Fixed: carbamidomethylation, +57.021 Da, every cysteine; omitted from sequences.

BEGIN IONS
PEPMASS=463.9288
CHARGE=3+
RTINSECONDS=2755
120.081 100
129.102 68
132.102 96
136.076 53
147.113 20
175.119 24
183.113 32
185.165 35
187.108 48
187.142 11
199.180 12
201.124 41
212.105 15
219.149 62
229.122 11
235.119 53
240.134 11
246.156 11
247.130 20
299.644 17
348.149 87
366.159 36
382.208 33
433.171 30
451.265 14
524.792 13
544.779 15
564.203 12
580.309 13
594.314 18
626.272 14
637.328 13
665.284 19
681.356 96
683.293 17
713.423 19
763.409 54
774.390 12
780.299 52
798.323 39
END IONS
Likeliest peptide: EVLATLPKYEAR (probable)
Modifications: none
Elemental formula: C63H104N16O19
Error: -1.3 ppm
Share of listed intensity explained: 17%
Cleavages seen: 4 of 11
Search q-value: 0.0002
From protein: Large ribosomal subunit protein uL22 (rplV, H9UD92)
Residues: 21-32
Matched peaks:
136.08,imm(Y)
175.12,y1
201.12,a2
246.16,y2
382.21,y6(2+)
524.79,y9(2+)
763.41,y6

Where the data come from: Sample from Fervidobacterium pennivorans DSM 9078. Experimental condition: strain: DSM 9078; genome: CP003260. Digestion protease: trypsin. Instrument: Orbitrap Exploris 480.